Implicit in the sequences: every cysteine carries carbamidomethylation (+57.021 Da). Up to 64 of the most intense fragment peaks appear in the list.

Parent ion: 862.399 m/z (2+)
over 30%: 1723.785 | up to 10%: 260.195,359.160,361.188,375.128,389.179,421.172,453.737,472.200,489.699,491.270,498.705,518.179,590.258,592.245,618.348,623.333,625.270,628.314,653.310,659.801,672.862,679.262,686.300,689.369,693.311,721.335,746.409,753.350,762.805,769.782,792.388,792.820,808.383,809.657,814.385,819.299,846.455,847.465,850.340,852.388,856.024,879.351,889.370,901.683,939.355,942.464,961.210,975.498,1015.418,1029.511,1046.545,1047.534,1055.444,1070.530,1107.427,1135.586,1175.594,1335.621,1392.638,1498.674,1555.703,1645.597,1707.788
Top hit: PAYGCEAETQIEDIK - 0.90
Modified residues: only the fixed ones
Elemental formula: C73H114N18O28S
Matched intensity: 58%
Bonds covered: 9 of 14
From protein: Cation-independent mannose-6-phosphate receptor (Igf2r, Q07113)
Organism: Mus musculus
Measured neutral mass: 1722.783 Da
Fragment annotation: y2 260.20, a4 361.19, b4 389.18, y11-NH3^2 659.80, y7 846.46, y8 975.50, y9-NH3 1029.51, y9 1046.55, b10 1107.43, y10 1175.59, y11 1335.62, y12 1392.64, y13 1555.70, parent 1723.79

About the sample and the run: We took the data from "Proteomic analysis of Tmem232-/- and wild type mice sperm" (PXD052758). The biological source of the sample is Mus musculus. The sample: material: sperm from caudal epididymis; time: 8 weeks old; multiplexed genotypes: Tmem232 knockout and wild type. The protein sample was treated with trypsin for digestion. MS/MS acquired on timsTOF Pro. Where isotope peaks gave a fragment's charge, it was converted to its singly charged m/z.